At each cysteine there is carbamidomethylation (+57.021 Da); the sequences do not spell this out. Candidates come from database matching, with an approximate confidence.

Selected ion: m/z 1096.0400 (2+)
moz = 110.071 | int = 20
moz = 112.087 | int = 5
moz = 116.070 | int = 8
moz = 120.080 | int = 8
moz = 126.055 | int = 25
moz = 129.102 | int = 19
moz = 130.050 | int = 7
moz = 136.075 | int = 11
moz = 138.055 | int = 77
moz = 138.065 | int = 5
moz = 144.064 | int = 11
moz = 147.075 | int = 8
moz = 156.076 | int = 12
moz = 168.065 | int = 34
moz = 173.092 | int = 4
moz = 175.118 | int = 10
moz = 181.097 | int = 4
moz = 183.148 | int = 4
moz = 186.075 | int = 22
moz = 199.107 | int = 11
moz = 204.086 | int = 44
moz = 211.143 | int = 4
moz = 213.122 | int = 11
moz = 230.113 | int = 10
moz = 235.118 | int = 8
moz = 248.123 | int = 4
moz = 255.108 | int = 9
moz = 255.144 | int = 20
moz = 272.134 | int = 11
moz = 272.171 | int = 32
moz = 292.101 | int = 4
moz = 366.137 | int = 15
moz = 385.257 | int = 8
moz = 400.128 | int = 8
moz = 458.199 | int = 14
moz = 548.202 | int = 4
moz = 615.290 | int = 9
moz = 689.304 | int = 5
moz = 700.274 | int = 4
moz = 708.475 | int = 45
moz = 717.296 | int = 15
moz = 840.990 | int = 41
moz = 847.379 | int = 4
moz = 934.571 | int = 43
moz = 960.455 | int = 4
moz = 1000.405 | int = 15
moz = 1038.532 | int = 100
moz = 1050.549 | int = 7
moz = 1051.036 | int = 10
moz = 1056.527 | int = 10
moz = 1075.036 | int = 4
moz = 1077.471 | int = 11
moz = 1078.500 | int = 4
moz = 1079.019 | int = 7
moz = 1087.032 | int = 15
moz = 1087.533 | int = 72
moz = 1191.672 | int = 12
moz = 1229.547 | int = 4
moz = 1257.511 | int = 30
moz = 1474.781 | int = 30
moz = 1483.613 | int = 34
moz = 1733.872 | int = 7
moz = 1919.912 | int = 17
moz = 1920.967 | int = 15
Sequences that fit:
1. DRGECVPGEQEPEPILIPR, secure
Modifications: only the fixed ones
Chemical formula: C93H151N27O32S
Mass error: -3.9 ppm
Matched intensity: 52%
From protein: Protein AMBP (AMBP, P02760)
Species: Homo sapiens
Measured neutral mass: 2190.065 Da
Fragment ions: [(112.087, "imm R-NH3"), (175.118, "y1"), (183.148, "internal PI-CO"), (211.143, "internal PI"), (255.108, "b2-NH3"), (255.144, "y2-NH3"), (272.134, "b2"), (272.171, "y2"), (385.257, "y3"), (458.199, "b4"), (689.304, "a6"), (700.274, "b6-NH3"), (708.475, "y6"), (717.296, "b6"), (847.379, "b15^2"), (934.571, "y8"), (960.455, "b17^2"), (1000.405, "b9"), (1038.532, "y18^2"), (1087.032, "parent-H2O^2"), (1087.533, "parent-NH3^2"), (1191.672, "y10"), (1257.511, "b11"), (1474.781, "y13"), (1483.613, "b13"), (1733.872, "y15"), (1919.912, "b17")]

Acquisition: Derived from Homo sapiens. Recorded for this sample: material: urine; clinical group: healthy; extract: endogenous peptide fraction (ultrafiltrate); fraction: fraction 7-9; method: LC-MS/MS, Q Exactive. Fragmentation was done with HCD.